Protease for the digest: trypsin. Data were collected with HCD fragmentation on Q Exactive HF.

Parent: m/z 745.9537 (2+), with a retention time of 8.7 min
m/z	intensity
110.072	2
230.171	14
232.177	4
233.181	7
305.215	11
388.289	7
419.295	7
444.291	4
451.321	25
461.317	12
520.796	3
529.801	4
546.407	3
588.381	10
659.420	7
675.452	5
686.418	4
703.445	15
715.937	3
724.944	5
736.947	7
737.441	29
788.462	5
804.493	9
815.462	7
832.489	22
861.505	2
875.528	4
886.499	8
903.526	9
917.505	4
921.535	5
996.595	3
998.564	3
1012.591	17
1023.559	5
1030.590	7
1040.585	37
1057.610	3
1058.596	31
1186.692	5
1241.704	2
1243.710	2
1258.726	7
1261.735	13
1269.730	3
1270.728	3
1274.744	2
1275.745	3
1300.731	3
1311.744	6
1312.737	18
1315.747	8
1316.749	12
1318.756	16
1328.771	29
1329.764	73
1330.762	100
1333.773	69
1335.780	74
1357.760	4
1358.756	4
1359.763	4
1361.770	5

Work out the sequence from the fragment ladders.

The precursor at m/z 745.9537 with charge 2+ has a neutral mass of 1489.893 Da.

We read the y series from the C-terminus, starting from water plus a proton (19.018):
y1 451.321: +432.303 = K(+304.21)
y2 588.381: +137.060 = H
y3 659.420: +71.039 = A
y4 788.462: +129.042 = E
y5 917.505: +129.043 = E
y6 1030.590: +113.085 = L/I
End of the y ladder to MH+: 460.31 = R with the terminal +304.21

The b ladder begins at 1.007 (a proton) and is read from the N-terminus:
b1 461.317: +460.310 = R with the terminal +304.21
b3 703.445: +242.128 = possibly E + L/I (order not shown)
b4 832.489: +129.044 = E
b5 903.526: +71.037 = A
b6 1040.585: +137.059 = H
Between the last b ion and the whole peptide (MH+ - H2O): 432.30 = K(+304.21)

With a calculated mass of 1489.886 Da, (tmtpro)-RLEEAHK(tmtpro) is the matched peptide. The ladders do not distinguish L from I.

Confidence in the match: confident, 99%
Fragment matches:
1040.585: b6
737.441: parent-NH3^2+
451.321: y1
832.489: b4
1012.591: a6
703.445: b3
461.317: b1
305.215: cleaved tag
588.381: y2
903.526: b5
804.493: a4
886.499: b5-NH3
659.420: y3
736.947: parent-H2O^2+
1030.590: y6
815.462: b4-NH3
788.462: y4
675.452: a3
1023.559: b6-NH3
686.418: b3-NH3
875.528: a5
917.505: y5
546.407: a2
520.796: b6^2+
110.072: imm H